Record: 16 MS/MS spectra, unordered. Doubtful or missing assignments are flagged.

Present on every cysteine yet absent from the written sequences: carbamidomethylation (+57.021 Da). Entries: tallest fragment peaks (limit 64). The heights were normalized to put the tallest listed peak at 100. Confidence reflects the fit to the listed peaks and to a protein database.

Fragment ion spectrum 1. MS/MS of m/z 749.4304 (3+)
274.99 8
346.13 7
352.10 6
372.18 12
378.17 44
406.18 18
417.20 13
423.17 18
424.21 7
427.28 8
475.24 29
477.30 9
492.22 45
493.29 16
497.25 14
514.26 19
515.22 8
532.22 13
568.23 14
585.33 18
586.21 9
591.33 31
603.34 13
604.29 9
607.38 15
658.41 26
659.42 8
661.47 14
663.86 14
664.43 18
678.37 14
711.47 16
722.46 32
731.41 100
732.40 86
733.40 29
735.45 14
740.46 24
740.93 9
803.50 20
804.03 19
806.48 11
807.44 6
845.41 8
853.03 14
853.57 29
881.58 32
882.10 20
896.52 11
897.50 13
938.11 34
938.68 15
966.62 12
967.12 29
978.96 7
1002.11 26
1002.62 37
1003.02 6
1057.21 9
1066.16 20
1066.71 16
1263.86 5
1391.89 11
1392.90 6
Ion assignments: y4 372.18; b9 740.46; b18(2+) 803.50; b19(2+) 853.03; b20(2+) 881.58; b21(2+) 938.11; b22(2+) 966.62; b23(2+) 1002.11; b24(2+) 1066.16; y13-H2O 1263.86; b9-H2O 722.46; b24-H2O(2+) 1057.21
Putative IDs:
  LALASGAGVPAGTAELLLVGLGAQP (prob. 60%)
Precursor neutral mass: 2245.269 Da

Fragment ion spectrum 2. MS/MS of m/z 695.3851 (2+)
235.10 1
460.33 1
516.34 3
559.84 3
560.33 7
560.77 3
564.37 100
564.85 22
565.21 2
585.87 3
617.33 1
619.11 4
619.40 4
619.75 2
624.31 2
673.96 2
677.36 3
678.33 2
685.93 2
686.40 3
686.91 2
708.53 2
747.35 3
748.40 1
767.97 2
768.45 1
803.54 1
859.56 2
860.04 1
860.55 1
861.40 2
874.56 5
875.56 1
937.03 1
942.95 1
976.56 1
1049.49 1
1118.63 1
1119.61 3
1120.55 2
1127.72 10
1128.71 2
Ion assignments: y8 874.56; y11 1127.72; y11(2+) 564.37; b5 516.34; precursor-H2O(2+) 686.40; y8 M+1 875.56; y11 M+1 1128.71
Putative IDs:
  VYPGVAETLEALK (prob. 90%)
Share of listed intensity explained: 56% | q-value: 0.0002 | Precursor neutral mass: 1388.756 Da

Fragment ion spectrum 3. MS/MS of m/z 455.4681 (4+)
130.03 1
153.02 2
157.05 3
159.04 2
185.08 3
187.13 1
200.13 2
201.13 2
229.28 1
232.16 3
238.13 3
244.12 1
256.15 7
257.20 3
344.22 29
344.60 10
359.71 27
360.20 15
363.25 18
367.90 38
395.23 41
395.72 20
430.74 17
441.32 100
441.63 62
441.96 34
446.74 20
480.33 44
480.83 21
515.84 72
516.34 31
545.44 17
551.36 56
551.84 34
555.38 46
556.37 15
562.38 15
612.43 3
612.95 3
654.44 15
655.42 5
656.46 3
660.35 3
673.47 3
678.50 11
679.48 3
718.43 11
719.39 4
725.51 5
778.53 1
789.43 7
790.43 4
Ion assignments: y8(2+) 480.33; y9(2+) 515.84; y9(3+) 344.22; y10(2+) 551.36; y10(3+) 367.90; b4(2+) 238.13; b6 718.43; b6(2+) 359.71; b7(2+) 395.23; b8(2+) 430.74; y5-H2O 612.43; b6 M+1 719.39
Putative IDs:
  SHSYGWAAEEAVERAR (prob. 90%)
Share of listed intensity explained: 38% | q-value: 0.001 | Precursor neutral mass: 1817.843 Da

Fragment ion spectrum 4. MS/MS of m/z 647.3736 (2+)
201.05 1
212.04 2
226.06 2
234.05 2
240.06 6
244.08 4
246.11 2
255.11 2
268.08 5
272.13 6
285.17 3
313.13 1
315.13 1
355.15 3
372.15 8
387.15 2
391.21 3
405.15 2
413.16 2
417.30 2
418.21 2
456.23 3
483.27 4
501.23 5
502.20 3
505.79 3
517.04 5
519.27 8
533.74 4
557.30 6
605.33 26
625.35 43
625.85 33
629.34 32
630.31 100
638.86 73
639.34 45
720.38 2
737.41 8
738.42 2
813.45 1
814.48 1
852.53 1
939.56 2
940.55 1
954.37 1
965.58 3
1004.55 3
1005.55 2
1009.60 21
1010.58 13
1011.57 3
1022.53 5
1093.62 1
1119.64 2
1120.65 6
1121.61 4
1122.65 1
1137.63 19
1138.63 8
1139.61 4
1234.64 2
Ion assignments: y2 272.13; y5 557.30; y9 1009.60; y10 1137.63; b2 285.17; b6 737.41; b9 1022.53; y2-NH3 255.11; y3-H2O 355.15; y10-NH3 1120.65; b2-NH3 268.08; b6-NH3 720.38; b9-H2O 1004.55; precursor-NH3(2+) 639.34; b6 M+1 738.42; y9 M+1 1010.58; y10-NH3 M+1 1121.61; y10 M+1 1138.63
Putative IDs:
  RQPVQKPSTPR (prob. 99%)
Share of listed intensity explained: 28% | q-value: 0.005 | Precursor neutral mass: 1292.733 Da

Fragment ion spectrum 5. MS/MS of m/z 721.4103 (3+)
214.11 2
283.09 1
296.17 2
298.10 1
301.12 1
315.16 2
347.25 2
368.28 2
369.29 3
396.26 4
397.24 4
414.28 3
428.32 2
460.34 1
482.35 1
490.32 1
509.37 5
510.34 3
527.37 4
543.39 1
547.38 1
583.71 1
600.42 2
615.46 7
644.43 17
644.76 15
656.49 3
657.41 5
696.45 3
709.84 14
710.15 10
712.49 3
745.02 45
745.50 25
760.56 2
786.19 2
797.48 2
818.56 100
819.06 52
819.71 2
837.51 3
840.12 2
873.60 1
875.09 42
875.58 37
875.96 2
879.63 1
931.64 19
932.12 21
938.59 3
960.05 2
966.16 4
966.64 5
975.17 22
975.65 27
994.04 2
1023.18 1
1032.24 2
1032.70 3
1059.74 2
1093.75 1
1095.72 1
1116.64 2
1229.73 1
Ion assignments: y14(2+) 696.45; y15(2+) 745.02; y16(2+) 818.56; y17(2+) 875.09; y18(2+) 931.64; y19(2+) 975.17; y20(2+) 1032.24; b4 414.28; b5 527.37; y19-H2O(2+) 966.16; y19-H2O(3+) 644.43; b4-H2O 396.26; b5-H2O 509.37; b6-H2O 656.49; b6-NH3 657.41
Putative IDs:
  VNSLIFPGIQGGPLMHVIAAK (prob. 90%)
Share of listed intensity explained: 49% | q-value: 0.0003 | Precursor neutral mass: 2161.209 Da

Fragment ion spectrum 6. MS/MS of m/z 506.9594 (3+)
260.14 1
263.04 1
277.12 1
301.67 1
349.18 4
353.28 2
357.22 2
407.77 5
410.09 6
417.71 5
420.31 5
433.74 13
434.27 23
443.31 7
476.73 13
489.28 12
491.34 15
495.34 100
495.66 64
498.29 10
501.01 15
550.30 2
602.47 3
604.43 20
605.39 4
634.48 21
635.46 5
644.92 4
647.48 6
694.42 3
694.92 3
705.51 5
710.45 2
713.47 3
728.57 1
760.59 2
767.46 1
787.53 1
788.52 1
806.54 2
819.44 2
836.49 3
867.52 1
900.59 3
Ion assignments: y5 634.48; y6 705.51; y6(2+) 353.28; y7 806.54; b6 713.47; b7(2+) 407.77; b8(2+) 443.31; b8-H2O(2+) 434.27; precursor-H2O(3+) 501.01; y5 M+1 635.46
Putative IDs:
  VRLDTQTAFLNLK (prob. 90%)
Share of listed intensity explained: 22% | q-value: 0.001 | Precursor neutral mass: 1517.856 Da

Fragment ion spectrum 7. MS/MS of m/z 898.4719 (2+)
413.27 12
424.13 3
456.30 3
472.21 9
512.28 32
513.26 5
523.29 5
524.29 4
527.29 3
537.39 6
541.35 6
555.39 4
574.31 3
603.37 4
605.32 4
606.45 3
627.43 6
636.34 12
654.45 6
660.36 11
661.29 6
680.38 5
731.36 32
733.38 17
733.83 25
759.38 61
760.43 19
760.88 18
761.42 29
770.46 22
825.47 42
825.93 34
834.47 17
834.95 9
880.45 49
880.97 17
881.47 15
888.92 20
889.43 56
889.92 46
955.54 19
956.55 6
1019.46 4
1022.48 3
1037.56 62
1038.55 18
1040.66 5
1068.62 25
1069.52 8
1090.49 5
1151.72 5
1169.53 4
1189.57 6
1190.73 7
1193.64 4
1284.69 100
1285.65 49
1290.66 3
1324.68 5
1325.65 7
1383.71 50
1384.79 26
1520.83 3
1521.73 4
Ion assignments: y3 413.27; y4 512.28; y5 627.43; y9 1037.56; y11 1193.64; y12 1324.68; b4 472.21; b5 603.37; b6 660.36; b7 759.38; b9 955.54; b10 1068.62; b11 1169.53; b12 1284.69; b13 1383.71; b14 1520.83; b14(2+) 760.88; b15(2+) 825.47; y9-H2O 1019.46; b11-H2O 1151.72; a7 731.36; a10 1040.66; precursor-H2O(2+) 889.43; y4 M+1 513.26; b6 M+1 661.29; b7 M+1 760.43; b9 M+1 956.55; y9 M+1 1038.55; b10 M+1 1069.52; b12 M+1 1285.65; b13 M+1 1384.79
Putative IDs:
  VRSEMGVPVLTDVHEK (prob. 99%)
Share of listed intensity explained: 64% | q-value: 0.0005 | Precursor neutral mass: 1794.929 Da

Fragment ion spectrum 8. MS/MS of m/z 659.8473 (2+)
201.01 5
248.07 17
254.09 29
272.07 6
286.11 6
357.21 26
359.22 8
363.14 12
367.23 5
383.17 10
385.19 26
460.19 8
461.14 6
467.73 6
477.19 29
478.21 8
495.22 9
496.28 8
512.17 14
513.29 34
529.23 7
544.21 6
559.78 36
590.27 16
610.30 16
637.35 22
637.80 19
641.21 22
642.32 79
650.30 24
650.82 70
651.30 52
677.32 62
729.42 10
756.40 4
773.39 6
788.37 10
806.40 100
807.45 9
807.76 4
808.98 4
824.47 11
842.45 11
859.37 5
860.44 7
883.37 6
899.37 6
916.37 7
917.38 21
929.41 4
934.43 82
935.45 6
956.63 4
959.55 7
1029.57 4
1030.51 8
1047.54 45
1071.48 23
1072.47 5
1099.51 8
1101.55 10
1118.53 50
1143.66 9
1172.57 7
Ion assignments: y2 248.07; y3 363.14; y4 477.19; y5 590.27; y6 677.32; y7 806.40; y8 934.43; y8(2+) 467.73; y9 1047.54; y10 1118.53; y10(2+) 559.78; y11(2+) 610.30; b2 201.01; b3 272.07; b4 385.19; b5 513.29; b6 642.32; b7 729.42; b8 842.45; b10 1071.48; b11 1172.57; y4-NH3 460.19; y7-H2O 788.37; y8-H2O 916.37; y8-NH3 917.38; y9-H2O 1029.57; y9-NH3 1030.51; y10-NH3 1101.55; b3-H2O 254.09; b4-H2O 367.23; b5-H2O 495.22; b8-H2O 824.47; a4 357.21; precursor-H2O(2+) 650.82; y4 M+1 478.21; y7 M+1 807.45; y8 M+1 935.45; b10 M+1 1072.47
Putative IDs:
  VTALQESLNDTK (prob. 99%)
Share of listed intensity explained: 77% | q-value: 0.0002 | Precursor neutral mass: 1317.680 Da

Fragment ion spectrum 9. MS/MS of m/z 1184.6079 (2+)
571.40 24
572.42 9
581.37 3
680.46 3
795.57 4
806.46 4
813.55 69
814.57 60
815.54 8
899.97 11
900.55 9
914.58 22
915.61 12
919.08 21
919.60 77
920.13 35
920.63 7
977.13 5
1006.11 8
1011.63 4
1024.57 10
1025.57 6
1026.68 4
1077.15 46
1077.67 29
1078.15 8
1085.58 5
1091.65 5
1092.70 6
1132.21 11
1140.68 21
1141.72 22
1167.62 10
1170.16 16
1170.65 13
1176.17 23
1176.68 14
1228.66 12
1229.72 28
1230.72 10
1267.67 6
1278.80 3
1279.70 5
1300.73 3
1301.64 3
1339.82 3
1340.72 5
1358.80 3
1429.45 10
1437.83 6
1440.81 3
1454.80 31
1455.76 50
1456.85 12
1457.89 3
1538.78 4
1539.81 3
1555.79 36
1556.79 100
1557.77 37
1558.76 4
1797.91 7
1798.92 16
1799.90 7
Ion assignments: y5 571.40; y7 813.55; y9 1091.65; y10 1228.66; y12 1454.80; y15(2+) 919.08; b8 914.58; b9 1011.63; b10 1140.68; b12 1440.81; b13 1555.79; b15 1797.91; y7-H2O 795.57; y11-H2O 1339.82; y11-NH3 1340.72; y12-NH3 1437.83; y19-H2O(2+) 1132.21; b13-NH3 1538.78; y5 M+1 572.42; b8 M+1 915.61; b13-NH3 M+1 1539.81
Putative IDs:
  SEISDLLRPEHYDLEVLSPR (prob. 90%)
Share of listed intensity explained: 29% | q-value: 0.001 | Precursor neutral mass: 2367.201 Da

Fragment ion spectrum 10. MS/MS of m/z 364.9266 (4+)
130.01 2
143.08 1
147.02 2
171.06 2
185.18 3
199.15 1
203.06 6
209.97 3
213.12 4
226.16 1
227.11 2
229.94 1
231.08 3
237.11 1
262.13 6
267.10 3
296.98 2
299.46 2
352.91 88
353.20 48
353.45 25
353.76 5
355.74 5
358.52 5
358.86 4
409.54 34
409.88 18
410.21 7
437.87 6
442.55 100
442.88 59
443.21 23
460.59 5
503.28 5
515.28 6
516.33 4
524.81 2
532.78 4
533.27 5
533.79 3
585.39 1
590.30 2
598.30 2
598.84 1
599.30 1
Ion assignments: y2 262.13; y5 533.27; y11(3+) 409.54; y12(3+) 442.55; b2 231.08; b6(2+) 358.86; y5-H2O 515.28; b2-H2O 213.12; a2 203.06
Putative IDs:
  MVREAEAHAAEDK (prob. 99%)
Share of listed intensity explained: 33% | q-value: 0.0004 | Precursor neutral mass: 1455.677 Da

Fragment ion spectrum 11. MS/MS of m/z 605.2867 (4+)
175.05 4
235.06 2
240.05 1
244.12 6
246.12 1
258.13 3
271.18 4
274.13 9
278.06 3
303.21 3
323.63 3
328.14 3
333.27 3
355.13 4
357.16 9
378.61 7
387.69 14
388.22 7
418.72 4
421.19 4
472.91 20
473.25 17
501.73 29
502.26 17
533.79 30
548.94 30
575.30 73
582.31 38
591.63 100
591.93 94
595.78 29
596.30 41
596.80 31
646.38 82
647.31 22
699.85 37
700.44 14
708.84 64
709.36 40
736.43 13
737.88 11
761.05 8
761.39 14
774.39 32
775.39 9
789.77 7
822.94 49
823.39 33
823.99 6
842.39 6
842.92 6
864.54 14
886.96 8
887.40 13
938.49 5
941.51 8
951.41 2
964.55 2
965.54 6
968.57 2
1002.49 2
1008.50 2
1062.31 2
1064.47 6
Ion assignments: y1 175.05; y2 274.13; y5 575.30; y6 646.38; y6(2+) 323.63; y7 774.39; y7(2+) 387.69; y9 1002.49; y9(2+) 501.73; y21(3+) 761.39; b2 235.06; b13(2+) 708.84; b13(3+) 472.91; b15(2+) 822.94; b15(3+) 548.94; b16(2+) 886.96; b16(3+) 591.63; b13-H2O(2+) 699.85; a3 278.06; y6 M+1 647.31; y7 M+1 775.39
Putative IDs:
  HPAALSLDSHHSYPMQAGDEVR (prob. 99%)
Share of listed intensity explained: 52% | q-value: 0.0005 | Precursor neutral mass: 2417.118 Da

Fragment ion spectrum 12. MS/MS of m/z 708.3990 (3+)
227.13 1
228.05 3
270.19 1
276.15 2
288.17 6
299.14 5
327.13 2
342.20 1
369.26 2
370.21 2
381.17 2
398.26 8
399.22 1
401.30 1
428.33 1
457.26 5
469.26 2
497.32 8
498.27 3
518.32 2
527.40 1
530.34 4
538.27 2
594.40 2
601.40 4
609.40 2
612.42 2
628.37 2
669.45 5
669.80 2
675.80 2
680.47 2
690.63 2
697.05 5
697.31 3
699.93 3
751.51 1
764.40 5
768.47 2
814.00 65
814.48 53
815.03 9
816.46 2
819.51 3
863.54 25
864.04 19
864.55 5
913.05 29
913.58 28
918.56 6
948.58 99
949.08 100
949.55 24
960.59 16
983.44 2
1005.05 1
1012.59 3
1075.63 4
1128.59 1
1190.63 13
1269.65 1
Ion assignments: y2 288.17; y14(2+) 814.00; y15(2+) 863.54; y16(2+) 913.05; y17(2+) 948.58; y18(2+) 1012.59; b2 228.05; b3 299.14; b4 398.26; b5 497.32; b17(2+) 918.56; b4 M+1 399.22
Putative IDs:
  VQAVVPDNTTARELILDLR (prob. 90%)
Share of listed intensity explained: 42% | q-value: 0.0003 | Precursor neutral mass: 2122.175 Da

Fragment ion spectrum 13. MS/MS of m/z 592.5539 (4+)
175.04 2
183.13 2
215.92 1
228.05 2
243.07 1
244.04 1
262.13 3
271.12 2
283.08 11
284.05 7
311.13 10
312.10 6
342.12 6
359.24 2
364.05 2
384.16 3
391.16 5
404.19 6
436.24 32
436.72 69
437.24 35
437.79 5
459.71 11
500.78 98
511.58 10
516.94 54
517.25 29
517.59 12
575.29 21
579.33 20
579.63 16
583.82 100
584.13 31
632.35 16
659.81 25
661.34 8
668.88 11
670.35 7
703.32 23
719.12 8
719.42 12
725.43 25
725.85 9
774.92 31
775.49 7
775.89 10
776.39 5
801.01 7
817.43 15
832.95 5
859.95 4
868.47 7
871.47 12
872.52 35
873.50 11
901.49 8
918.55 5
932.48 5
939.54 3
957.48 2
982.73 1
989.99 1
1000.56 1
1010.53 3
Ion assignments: y2 262.13; y3 391.16; y5 632.35; y6 703.32; y7 817.43; y8 918.55; y8(2+) 459.71; y14(3+) 500.78; y15(2+) 801.01; b3 342.12; b8(2+) 384.16; b10 939.54; b14(2+) 668.88; b15(2+) 725.85; b17(2+) 832.95; b18(3+) 579.33; b19(2+) 932.48; y8-NH3 901.49; b14-H2O(2+) or b20(3+) 659.81
Putative IDs:
  GHFPEAGATAKPATLTNAQLEDK (prob. 99%)
Share of listed intensity explained: 30% | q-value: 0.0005 | Precursor neutral mass: 2366.186 Da

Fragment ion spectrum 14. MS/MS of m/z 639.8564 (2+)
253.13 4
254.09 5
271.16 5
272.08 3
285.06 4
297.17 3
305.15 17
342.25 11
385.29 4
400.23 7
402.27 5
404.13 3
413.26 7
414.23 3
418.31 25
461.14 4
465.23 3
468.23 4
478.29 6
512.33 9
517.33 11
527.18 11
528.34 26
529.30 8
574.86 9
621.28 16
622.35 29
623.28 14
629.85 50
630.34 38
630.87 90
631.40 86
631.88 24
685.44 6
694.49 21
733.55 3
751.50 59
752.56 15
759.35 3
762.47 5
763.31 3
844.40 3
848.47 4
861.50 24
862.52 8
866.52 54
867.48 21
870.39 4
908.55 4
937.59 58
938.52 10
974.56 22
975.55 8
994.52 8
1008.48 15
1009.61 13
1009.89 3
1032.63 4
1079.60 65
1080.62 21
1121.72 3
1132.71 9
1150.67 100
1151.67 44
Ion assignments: y3 305.15; y4 418.31; y5 517.33; y7 751.50; y8 866.52; y9 937.59; y10 1008.48; y11 1079.60; y12 1150.67; b3 271.16; b4 342.25; b5 413.26; b6 528.34; b8 762.47; b9 861.50; b10 974.56; b12 1132.71; y4-H2O 400.23; y7-H2O 733.55; y8-H2O 848.47; b3-H2O 253.13; b3-NH3 254.09; b9-NH3 844.40; a5 385.29; precursor-H2O(2+) 630.87; b6 M+1 529.30; y7 M+1 752.56; b8 M+1 763.31; b9 M+1 862.52; y8 M+1 867.48; y9 M+1 938.52; b10 M+1 975.55; y11 M+1 1080.62; y12 M+1 1151.67
Putative IDs:
  KAAAADSFVLGTK (prob. 99%)
Share of listed intensity explained: 66% | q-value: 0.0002 | Precursor neutral mass: 1277.698 Da

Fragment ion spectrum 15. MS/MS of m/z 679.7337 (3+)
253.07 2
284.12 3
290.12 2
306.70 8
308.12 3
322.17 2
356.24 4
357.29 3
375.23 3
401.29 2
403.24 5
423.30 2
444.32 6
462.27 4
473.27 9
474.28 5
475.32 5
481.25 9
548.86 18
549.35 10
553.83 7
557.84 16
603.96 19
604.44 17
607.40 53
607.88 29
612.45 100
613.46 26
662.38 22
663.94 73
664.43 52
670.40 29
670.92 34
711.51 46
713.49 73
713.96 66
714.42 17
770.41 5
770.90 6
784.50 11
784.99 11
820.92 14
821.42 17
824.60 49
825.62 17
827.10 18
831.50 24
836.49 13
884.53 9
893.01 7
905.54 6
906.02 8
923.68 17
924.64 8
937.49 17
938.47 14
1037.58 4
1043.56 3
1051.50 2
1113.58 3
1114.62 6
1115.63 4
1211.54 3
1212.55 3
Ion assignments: y4 444.32; y6 612.45; y6(2+) 306.70; y7 711.51; y7(2+) 356.24; y8 824.60; y9 923.68; y9(2+) 462.27; y12(2+) 603.96; b8 831.50; b11 1114.62; b11(2+) 557.84; b12(2+) 607.40; b13(2+) 663.94; b14(2+) 713.49; b11-H2O(2+) 548.86; y6 M+1 613.46; y8 M+1 825.62; y9 M+1 924.64; b11 M+1 1115.63
Putative IDs:
  TGHLPPLDPSVVIVPAGIVR (prob. 90%)
Share of listed intensity explained: 53% | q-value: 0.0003 | Precursor neutral mass: 2036.179 Da

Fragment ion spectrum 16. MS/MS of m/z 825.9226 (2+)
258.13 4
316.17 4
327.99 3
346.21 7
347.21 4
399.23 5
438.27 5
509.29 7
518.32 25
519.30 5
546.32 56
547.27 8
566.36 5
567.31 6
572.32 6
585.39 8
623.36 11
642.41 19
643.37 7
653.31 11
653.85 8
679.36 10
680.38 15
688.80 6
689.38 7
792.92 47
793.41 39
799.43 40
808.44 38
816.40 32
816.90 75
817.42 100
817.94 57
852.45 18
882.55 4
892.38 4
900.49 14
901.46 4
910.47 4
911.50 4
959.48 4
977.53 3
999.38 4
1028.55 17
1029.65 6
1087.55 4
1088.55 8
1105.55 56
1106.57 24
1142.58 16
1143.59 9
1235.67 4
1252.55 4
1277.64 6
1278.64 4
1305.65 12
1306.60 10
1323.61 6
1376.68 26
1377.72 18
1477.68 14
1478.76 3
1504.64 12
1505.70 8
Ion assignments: y3 346.21; y4 509.29; y5 623.36; y7 852.45; y10 1105.55; y11 1252.55; y12 1323.61; b5 399.23; b6 546.32; b7 643.37; b9 799.43; b10 900.49; b11 1028.55; b12 1142.58; b13 1305.65; b14 1376.68; b14(2+) 688.80; b15 1504.64; y2-NH3 258.13; y10-H2O 1087.55; y10-NH3 1088.55; y11-NH3 1235.67; b10-H2O 882.55; a6 518.32; a13 1277.64; b13(2+) or y12-H2O(2+) 653.31; precursor-H2O(2+) 816.90; b6 M+1 547.27; b10 M+1 901.46; b11 M+1 1029.65; y10 M+1 1106.57; b12 M+1 1143.59; b13 M+1 1306.60; b14 M+1 1377.72; b15 M+1 1505.70
Putative IDs:
  GGGRAFPGVTQNYAQK (prob. 99%)
Share of listed intensity explained: 54% | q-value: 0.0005 | Precursor neutral mass: 1649.831 Da

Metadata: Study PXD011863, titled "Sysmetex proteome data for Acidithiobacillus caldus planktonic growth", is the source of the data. The sample material stems from Acidithiobacillus caldus. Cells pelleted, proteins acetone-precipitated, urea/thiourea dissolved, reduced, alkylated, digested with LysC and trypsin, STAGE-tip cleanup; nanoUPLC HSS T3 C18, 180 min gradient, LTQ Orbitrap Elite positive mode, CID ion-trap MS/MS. Enzyme used for proteolysis: trypsin. Acquisition was done on LTQ Orbitrap Elite. Expect fragment mass errors of up to 0.5 m/z.